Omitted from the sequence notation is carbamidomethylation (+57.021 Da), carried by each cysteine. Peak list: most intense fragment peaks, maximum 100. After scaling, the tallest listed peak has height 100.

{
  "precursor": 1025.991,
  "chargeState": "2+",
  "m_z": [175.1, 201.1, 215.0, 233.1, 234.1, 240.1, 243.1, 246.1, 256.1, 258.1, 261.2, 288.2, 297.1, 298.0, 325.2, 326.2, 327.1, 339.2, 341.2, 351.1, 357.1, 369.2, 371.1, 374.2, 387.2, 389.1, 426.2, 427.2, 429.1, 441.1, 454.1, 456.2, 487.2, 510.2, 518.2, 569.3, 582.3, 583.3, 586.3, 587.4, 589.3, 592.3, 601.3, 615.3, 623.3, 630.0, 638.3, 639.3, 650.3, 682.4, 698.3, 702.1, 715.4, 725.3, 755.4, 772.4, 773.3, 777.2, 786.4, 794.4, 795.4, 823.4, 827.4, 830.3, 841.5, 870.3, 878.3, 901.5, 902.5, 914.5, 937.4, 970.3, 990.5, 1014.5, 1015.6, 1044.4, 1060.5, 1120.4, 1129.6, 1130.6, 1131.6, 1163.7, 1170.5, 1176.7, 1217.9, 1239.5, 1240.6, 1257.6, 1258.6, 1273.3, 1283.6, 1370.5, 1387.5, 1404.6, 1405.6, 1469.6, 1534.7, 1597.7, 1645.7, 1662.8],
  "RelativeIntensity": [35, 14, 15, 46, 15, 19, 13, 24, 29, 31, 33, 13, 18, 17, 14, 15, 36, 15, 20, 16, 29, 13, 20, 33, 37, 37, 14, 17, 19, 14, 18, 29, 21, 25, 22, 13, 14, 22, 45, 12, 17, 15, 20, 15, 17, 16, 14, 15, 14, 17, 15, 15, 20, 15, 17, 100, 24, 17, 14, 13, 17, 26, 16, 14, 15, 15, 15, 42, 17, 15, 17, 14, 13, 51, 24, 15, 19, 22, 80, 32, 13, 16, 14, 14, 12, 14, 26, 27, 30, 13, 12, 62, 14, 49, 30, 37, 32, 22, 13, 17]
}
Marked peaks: 175.1: y1, 246.1: y2, 374.2: y3, 487.2: y4, 586.3: y5, 715.4: y6, 772.4: y7, 901.5: y8, 1014.5: y9, 1129.6: y10, 1257.6: y11, 1404.6: y12, 1662.8: y14, 261.2: b2, 389.1: b3, 518.2: b4, 794.4: b6, 357.1: y3-NH3, 698.3: y6-NH3, 755.4: y7-NH3, 1240.6: y11-NH3, 1645.7: y14-NH3, 243.1: b2-H2O, 371.1: b3-H2O, 777.2: b6-NH3, 233.1: a2, 587.4: y5 isotope, 773.3: y7 isotope, 902.5: y8 isotope, 1015.6: y9 isotope, 1130.6: y10 isotope, 1405.6: y12 isotope
Match: M(ox)IQEEFQDLEGEVLQAR, very high
PTMs: oxidation on M1
Calculated monoisotopic mass: 2049.9677 Da
Bond coverage: 15 of 16
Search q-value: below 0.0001
Taxon: Trichodesmium erythraeum
Observed mass: 2049.967 Da
Residues the ladder does not order: M1-I2

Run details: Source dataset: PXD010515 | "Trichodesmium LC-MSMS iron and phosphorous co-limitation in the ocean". Sample source (organism): Trichodesmium erythraeum IMS101. Sample details: strain: IMS101. Protease: trypsin. Mass spectrometer used: Orbitrap Fusion. Low-resolution MS/MS; allow 0.5 m/z on fragment masses.